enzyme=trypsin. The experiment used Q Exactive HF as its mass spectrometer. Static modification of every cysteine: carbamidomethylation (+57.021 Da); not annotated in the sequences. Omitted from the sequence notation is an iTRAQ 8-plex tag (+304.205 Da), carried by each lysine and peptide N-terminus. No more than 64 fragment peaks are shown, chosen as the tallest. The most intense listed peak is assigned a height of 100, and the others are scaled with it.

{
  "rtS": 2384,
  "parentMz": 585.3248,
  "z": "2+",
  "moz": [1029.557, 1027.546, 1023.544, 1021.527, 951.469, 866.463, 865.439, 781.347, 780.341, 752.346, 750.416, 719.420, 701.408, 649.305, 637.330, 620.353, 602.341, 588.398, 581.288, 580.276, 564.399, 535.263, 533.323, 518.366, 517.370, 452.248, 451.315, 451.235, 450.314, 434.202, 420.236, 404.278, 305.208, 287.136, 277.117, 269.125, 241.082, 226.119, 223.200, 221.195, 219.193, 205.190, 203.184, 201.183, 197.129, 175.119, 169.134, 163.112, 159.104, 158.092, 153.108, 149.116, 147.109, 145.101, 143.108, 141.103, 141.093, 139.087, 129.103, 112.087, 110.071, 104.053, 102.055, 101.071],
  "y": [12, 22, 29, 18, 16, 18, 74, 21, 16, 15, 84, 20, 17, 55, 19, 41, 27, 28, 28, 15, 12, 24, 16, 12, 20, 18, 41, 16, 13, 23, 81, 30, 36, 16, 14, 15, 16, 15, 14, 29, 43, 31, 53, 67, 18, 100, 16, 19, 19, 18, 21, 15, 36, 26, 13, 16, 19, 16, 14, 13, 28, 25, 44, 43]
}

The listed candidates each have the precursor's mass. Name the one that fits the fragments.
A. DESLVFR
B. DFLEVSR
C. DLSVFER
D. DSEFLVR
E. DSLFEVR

C, that is, DLSVFER. b and y ions matched to peaks: 3 for A, 3 for B, 8 for C, 3 for D and 4 for E.

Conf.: 0.90
Ions assigned:
175.119  y1
451.235  y3
637.330  y5
750.416  y6
420.236  b1
533.323  b2
620.353  b3
719.420  b4
158.092  y1-17
287.136  y2-17
434.202  y3-17
602.341  b3-18
701.408  b4-18
102.055  Imm-E
112.087  Imm-R-17